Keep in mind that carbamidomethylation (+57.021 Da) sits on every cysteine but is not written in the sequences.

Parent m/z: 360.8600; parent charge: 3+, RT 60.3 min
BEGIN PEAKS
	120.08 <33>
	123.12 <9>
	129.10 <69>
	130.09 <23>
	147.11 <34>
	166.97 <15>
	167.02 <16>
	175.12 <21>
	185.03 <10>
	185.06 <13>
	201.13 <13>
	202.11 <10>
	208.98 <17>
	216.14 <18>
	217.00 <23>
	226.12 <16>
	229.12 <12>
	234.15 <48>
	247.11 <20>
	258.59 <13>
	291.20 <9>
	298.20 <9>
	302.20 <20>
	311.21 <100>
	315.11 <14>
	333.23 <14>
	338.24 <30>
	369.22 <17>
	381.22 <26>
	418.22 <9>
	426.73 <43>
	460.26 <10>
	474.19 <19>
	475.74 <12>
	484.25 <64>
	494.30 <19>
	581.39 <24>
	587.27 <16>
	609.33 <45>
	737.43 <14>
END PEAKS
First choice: LDDKDLFSK
Posterior probability: 0.85
Elemental formula: C48H77N11O17 | Calculated monoisotopic mass: 1079.5499 Da | Precursor error: +7.6 ppm | Precursor neutral mass: 1079.558 Da | Order not shown by the fragments: none
Assignments: y1-H2O (129.10), y8^2 (484.25), y2 (234.15), y5 (609.33), y7^2 (426.73), y1 (147.11), immonium F (120.08), y3 (381.22), y1-NH3 (130.09), y4 (494.30), int DDKD (474.19), y2-H2O (216.14), y6^2 (369.22), b5 (587.27), y6 (737.43), a2 (201.13), b2 (229.12), y8-NH3^2 (475.74)

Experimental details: Derived from Homo sapiens. Proteins were proteolysed with trypsin. Precursors were fragmented using HCD.